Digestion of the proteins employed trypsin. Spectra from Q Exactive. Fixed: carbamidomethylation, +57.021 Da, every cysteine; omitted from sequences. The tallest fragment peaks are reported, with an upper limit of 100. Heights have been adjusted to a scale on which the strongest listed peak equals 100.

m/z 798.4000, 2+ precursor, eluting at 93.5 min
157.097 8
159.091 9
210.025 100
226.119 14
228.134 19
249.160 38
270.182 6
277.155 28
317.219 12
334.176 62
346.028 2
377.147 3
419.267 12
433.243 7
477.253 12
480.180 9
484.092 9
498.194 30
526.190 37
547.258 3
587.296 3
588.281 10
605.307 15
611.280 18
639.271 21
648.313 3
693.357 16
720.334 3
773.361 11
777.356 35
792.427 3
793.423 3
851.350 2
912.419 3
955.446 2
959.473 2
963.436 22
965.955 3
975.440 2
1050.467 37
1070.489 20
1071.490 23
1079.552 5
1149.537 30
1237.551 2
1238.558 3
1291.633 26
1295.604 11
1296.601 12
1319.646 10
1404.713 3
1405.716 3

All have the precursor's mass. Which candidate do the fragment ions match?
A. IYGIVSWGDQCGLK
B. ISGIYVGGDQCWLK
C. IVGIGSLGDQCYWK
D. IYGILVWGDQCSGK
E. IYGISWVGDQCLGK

A; IYGIVSWGDQCGLK.

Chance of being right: 99%
Fragment annotation:
159.09  imm(W)
249.16  a2+
270.18  internal-GIV
277.16  b2+
317.22  y3+
334.18  b3+
433.24  internal-YGIV
477.25  y4+
588.28  y5-NH3+
605.31  y5+
720.33  y6+
777.36  y7+
963.44  y8+
1050.47  y9+
1149.54  y10+
1319.65  y12+